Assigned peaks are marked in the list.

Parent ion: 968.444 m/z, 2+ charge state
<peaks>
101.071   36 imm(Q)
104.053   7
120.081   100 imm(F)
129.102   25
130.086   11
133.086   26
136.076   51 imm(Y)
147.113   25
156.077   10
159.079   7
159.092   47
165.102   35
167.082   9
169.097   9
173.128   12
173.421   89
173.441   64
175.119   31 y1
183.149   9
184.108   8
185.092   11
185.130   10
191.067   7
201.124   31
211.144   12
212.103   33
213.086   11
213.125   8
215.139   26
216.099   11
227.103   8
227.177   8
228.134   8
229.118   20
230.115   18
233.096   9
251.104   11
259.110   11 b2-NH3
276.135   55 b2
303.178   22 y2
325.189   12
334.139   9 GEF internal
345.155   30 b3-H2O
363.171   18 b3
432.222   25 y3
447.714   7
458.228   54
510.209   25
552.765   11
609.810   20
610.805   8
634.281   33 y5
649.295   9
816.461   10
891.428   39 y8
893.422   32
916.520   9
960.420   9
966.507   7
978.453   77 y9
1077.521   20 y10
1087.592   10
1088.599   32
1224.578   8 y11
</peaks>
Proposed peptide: FQSYGEFVSGSISDEQR
Estimated probability: 0.99
PTMs: none
Molecular formula: C84H122N22O31
Theoretical neutral mass: 1934.8646 Da
Intensity explained: 39%
Precursor neutral mass: 1934.873 Da
Specificity: one end was not made by the enzyme
Order not shown by the fragments: F1-Q2, Y4-E6, G10-I12, S13-D14

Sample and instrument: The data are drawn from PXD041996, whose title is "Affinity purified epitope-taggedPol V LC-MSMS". Sample: Arabidopsis thaliana. Experimental condition: strain: T87 cell line; material: cultured cells; genotype: stably expressing 3xFLAG-10xHis-NRPE1 and GFP; extract: anti-FLAG affinity purified Pol V complex; medium: JPL3 medium. Proteins were digested with trypsin. Measured on Q Exactive (HCD).